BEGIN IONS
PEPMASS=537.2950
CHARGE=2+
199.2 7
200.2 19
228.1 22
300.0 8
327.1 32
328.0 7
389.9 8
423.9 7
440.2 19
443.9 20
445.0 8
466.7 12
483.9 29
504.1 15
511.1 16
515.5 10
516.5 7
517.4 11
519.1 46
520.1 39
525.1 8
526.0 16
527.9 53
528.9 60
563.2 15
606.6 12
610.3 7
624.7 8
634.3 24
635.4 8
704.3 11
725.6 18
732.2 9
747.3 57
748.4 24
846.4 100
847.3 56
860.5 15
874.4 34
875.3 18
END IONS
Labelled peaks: 563.2: y5; 634.3: y6 +A; 747.3: y7 +I; 846.4: y8 +V; 423.9: y8^2+; 228.1: b2 +NI; 327.1: b3 +V; 440.2: b4 +I; 610.3: b6 +AV; 200.2: a2; 527.9: parent-H2O^2+; 635.4: y6 isotope; 748.4: y7 isotope; 847.3: y8 isotope
Top hit: NIVIAVDDSK - firm, 99%
PTMs: none
Monoisotopic mass: 1072.5764 Da
Mass error: -0.9 ppm
Intensity explained: 49%
Cleavages seen: 5 of 9
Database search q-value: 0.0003
Protein's organism: Ceratopteris richardii
Observed mass: 1072.575 Da
Order not fixed by the main ion series: N1-I2, D7-K10

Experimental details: The sample derives from Ceratopteris richardii. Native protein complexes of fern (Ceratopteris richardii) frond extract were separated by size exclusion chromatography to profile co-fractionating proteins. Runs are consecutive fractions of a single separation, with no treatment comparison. The sample: run type: fraction series; material: frond extract; extract: native extract, size exclusion chromatography. enzyme=trypsin. The spectra were recorded on Orbitrap Fusion. The fragment scans are low resolution (about ±0.5 m/z).